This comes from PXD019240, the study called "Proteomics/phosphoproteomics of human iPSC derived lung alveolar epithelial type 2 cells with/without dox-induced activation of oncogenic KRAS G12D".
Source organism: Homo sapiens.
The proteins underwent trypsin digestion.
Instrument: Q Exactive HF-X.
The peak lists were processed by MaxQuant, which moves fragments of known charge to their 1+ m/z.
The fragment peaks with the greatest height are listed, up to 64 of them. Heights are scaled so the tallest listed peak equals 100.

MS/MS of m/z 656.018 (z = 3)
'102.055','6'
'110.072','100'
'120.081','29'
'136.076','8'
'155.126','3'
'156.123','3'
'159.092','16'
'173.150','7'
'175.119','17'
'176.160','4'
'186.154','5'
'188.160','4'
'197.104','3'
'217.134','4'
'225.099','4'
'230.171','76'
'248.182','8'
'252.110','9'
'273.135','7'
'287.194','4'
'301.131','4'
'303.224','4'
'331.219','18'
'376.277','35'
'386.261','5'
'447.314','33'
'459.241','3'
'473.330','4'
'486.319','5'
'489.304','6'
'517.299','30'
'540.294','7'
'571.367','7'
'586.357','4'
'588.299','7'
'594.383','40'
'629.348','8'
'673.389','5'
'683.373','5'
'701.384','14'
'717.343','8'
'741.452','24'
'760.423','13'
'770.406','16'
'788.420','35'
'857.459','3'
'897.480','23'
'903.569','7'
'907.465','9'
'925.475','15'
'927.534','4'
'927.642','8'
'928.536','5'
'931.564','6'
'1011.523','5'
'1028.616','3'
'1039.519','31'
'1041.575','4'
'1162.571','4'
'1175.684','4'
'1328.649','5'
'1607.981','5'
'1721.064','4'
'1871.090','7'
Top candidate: (+229.16)-TWPSSHNWFFAK(+229.16)
Probability: 0.99
Calculated monoisotopic mass: 1965.0303 Da
Explained intensity: 77%
Source protein: Protein CREG1 (CREG1, O75629)
Species: Homo sapiens
Residues whose order the peaks leave open: P3-S4
Peak identities:
'102.055','6' (?)
'110.072','100' (immonium H)
'120.081','29' (immonium F)
'136.076','8' (?)
'155.126','3' (?)
'156.123','3' (?)
'159.092','16' (immonium W)
'173.150','7' (?)
'175.119','17' (?)
'176.160','4' (?)
'186.154','5' (?)
'188.160','4' (?)
'197.104','3' (int. SH-CO)
'217.134','4' (?)
'225.099','4' (int. SH)
'230.171','76' (intact tag)
'248.182','8' (?)
'252.110','9' (int. HN)
'273.135','7' (int. NW-CO)
'287.194','4' (?)
'301.131','4' (int. NW)
'303.224','4' (a1)
'331.219','18' (b1)
'376.277','35' (y1)
'386.261','5' (?)
'447.314','33' (y2)
'459.241','3' (?)
'473.330','4' (?)
'486.319','5' (?)
'489.304','6' (a2)
'517.299','30' (b2)
'540.294','7' (?)
'571.367','7' (?)
'586.357','4' (a3)
'588.299','7' (?)
'594.383','40' (y3)
'629.348','8' (?)
'673.389','5' (a4)
'683.373','5' (b4-H2O)
'701.384','14' (b4)
'717.343','8' (?)
'741.452','24' (y4)
'760.423','13' (a5)
'770.406','16' (b5-H2O)
'788.420','35' (b5)
'857.459','3' (?)
'897.480','23' (a6)
'903.569','7' (?)
'907.465','9' (b6-H2O)
'925.475','15' (b6)
'927.534','4' (y5)
'927.642','8' (?)
'928.536','5' (?)
'931.564','6' (?)
'1011.523','5' (a7)
'1028.616','3' (?)
'1039.519','31' (b7)
'1041.575','4' (y6)
'1162.571','4' (?)
'1175.684','4' (?)
'1328.649','5' (?)
'1607.981','5' (?)
'1721.064','4' (?)
'1871.090','7' (?)